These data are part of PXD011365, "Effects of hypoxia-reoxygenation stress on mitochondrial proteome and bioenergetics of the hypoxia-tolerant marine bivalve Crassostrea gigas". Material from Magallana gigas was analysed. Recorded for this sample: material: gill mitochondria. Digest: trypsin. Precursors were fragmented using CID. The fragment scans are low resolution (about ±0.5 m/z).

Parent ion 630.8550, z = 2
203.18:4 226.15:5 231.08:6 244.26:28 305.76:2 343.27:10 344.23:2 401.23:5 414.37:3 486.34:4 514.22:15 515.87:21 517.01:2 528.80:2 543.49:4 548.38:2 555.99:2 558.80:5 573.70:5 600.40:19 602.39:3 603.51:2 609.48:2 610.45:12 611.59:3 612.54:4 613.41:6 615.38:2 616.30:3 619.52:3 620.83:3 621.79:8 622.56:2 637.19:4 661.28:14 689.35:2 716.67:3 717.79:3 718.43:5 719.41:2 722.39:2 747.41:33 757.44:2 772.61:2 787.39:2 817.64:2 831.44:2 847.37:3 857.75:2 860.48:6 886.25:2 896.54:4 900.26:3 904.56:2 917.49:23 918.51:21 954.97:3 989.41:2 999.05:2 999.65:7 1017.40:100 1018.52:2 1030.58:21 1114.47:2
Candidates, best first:
1) MVIGLFGEAVPK (0.99)
PTMs: none | Formula: C59H97N13O15S | Calculated mass: 1259.6948 Da | Matched intensity: 75% | Bond coverage: 9 of 11 | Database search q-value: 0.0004 | Neutral mass: 1259.695 Da | Order not fixed by the main ion series: M1-V2, P11-K12
Annotation: a2 203.18 | y2-H2O 226.15 | b2 231.08 | y2 244.26 | y3 343.27 | b3 344.23 | b4 401.23 | y4 414.37 | a5 486.34 | b5 514.22 | y10²⁺ 515.87 | y6 600.40 | b6 661.28 | b7 718.43 | b7 13C 719.41 | y7 747.41 | b8 847.37 | y8 860.48 | y9 917.49 | b9 918.51 | b10-H2O 999.65 | b10 1017.40 | b10 13C 1018.52 | y10 1030.58